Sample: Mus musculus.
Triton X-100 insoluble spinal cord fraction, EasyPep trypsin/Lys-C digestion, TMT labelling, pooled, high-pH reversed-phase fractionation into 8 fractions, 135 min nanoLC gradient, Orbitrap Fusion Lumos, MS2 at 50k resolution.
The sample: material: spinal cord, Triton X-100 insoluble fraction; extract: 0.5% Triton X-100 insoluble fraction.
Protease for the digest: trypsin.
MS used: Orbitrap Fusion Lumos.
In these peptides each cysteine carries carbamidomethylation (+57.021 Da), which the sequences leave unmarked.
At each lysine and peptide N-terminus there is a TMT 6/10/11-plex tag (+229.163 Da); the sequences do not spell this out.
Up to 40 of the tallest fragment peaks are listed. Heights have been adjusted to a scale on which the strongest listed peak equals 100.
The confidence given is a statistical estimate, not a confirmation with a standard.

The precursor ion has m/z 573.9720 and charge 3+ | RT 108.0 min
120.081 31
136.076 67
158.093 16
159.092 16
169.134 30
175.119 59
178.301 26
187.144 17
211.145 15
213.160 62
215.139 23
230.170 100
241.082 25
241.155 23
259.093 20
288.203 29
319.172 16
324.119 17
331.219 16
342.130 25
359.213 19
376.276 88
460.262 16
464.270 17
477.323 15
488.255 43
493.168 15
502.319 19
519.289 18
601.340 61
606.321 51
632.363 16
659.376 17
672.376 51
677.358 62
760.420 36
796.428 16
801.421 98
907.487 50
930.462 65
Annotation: cleaved tag = 230.170 | b5+ = 801.421 | b6+ = 930.462 | y7+ = 677.358 | b3+ = 601.340 | y1+ = 175.119 | b4+ = 672.376 | y6+ = 606.321 | b2+ = 488.255 | int(EE-H2O) = 241.082 | int(EE) = 259.093 | b1+ = 359.213 | y5+ = 519.289 | a2+ = 460.262 | y3+ = 319.172 | y1-NH3+ = 158.093 | a1+ = 331.219
Top candidate: EELAEELASSLSGR
Match probability: 0.99
Calculated monoisotopic mass: 1718.8889 Da
Intensity explained: 52%
Backbone bonds with an ion: 11 of 13
Taxon: Mus musculus
Order taken from the database: S10-L11, S12-G13